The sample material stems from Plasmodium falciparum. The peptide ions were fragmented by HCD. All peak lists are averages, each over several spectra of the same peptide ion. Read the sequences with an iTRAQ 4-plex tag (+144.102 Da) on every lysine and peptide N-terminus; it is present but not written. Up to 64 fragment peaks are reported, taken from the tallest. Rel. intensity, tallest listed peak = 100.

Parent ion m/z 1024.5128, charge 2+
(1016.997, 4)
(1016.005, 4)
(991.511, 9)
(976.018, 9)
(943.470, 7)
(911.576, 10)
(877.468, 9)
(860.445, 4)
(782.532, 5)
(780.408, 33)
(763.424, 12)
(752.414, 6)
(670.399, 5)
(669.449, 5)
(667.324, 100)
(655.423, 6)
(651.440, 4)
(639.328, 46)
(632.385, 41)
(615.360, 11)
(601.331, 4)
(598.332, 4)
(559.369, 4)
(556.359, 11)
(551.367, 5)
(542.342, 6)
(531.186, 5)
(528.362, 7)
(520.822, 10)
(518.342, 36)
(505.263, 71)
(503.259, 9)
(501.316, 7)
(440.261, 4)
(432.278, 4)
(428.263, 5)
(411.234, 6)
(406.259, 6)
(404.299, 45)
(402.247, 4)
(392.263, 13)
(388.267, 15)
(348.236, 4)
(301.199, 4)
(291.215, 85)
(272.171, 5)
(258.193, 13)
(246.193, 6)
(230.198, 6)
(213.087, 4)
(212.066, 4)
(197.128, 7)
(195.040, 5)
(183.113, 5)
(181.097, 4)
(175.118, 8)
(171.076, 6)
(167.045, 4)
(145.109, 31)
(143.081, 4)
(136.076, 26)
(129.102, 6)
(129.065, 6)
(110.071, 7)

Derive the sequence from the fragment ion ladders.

The precursor at m/z 1024.5128, charge 2+, has a neutral mass of 2047.011 Da.

y series (read from the C-terminus; start 19.018, water plus a proton):
y1 291.215: +272.197 = K(+144.10)
y2 404.299: +113.084 = L/I
y3 518.342: +114.043 = N
y4 632.385: +114.043 = N
y5 763.424: +131.039 = M
y6 877.468: +114.044 = N
y7 991.511: +114.043 = N
Going from the last y ion to the whole peptide (MH+): 1056.51 = an unread stretch

b ions: N-terminus first, starting mass one proton (1.007):
b1 258.193: +257.186 = L/I with the terminal +144.10
b? 667.324: +409.131 = an unread stretch
b? 780.408: +113.084 = L/I
b? 943.470: +163.062 = Y

Between the cleavages of b 943.470 and y 991.511, by the precursor mass: 114.04 = N

These steps get as far as L[409.131 Da]LYNNNMNNLK, leaving the gaps open. L is written for L/I.

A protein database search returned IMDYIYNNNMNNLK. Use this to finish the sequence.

409.131 Da is MDY, whose residues add up to 409.131.
Whole peptide: calculated 2047.011 Da, measured 2047.011.

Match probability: 0.99
Peaks accounted for: 291.215 y1 +K, 404.299 y2 +L, 518.342 y3 +N, 632.385 y4 +N, 763.424 y5 +M, 877.468 y6 +N, 991.511 y7 +N, 258.193 b1 +I, 667.324 b4 +MDY, 780.408 b5 +I, 943.470 b6 +Y, 501.316 y3-NH3, 615.360 y4-NH3, 860.445 y6-NH3, 230.198 a1, 639.328 a4, 752.414 a5, 1016.005 precursor-NH3++, 136.076 imm. Y, 145.109 intact tag